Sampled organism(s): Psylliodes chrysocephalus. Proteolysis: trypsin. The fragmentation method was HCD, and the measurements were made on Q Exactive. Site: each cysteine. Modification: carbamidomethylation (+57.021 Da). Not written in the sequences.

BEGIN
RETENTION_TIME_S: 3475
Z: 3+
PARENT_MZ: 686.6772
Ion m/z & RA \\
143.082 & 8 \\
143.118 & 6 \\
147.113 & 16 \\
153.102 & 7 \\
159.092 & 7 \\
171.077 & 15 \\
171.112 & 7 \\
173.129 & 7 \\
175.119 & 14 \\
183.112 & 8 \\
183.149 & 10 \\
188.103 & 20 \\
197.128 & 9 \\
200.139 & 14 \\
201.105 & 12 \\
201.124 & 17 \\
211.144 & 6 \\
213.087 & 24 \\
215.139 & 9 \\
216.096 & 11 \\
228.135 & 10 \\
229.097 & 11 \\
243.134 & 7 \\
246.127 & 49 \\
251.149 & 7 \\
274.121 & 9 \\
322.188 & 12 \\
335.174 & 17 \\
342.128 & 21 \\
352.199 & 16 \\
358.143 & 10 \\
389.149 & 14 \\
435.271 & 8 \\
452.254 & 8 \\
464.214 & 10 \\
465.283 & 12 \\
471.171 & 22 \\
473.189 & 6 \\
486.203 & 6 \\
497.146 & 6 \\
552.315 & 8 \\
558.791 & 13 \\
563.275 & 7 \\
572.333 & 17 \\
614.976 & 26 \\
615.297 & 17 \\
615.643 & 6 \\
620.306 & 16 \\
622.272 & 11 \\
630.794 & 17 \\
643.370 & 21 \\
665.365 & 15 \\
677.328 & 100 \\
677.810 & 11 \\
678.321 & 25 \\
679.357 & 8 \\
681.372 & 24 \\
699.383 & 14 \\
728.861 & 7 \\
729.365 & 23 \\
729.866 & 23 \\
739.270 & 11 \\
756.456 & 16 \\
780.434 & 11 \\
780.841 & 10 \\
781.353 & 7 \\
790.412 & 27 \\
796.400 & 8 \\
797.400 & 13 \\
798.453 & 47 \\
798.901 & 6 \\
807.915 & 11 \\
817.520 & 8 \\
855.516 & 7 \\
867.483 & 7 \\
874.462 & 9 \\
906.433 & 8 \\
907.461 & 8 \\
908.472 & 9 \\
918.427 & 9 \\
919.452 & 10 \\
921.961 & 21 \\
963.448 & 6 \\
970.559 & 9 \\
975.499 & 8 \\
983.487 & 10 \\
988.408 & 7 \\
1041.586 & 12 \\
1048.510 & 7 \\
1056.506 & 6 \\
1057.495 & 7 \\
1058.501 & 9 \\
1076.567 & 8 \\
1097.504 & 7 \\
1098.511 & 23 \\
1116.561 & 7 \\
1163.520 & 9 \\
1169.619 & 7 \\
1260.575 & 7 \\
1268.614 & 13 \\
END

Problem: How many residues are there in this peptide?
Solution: Number of residues: 19.

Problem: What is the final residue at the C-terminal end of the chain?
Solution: Lysine, symbol K.

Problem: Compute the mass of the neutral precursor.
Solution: 2057.010 Da, which is the difference m/z − 1.00728 multiplied by 3.

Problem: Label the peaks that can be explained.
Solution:
147.113,y(1)
197.128,b(2)-H2O
215.139,b(2)
228.135,IGG internal
335.174,y(3)
342.128,PDE internal
352.199,b(3)
464.214,y(4)
465.283,b(4)
471.171,PDEE internal
552.315,b(5)
615.297,y(17)+++
620.306,y(6)
622.272,y(12)-NH3++
630.794,y(12)++
677.328,y(7)
681.372,b(6)-H2O
699.383,b(6)
780.434,b(7)-H2O
790.412,y(8)
798.453,b(7)
919.452,y(9)
1048.510,y(10)
1163.520,y(11)
1260.575,y(12)
1268.614,b(11)

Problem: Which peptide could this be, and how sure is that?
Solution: TIHISFVPDEEIGGVEGMK
Match probability: 99%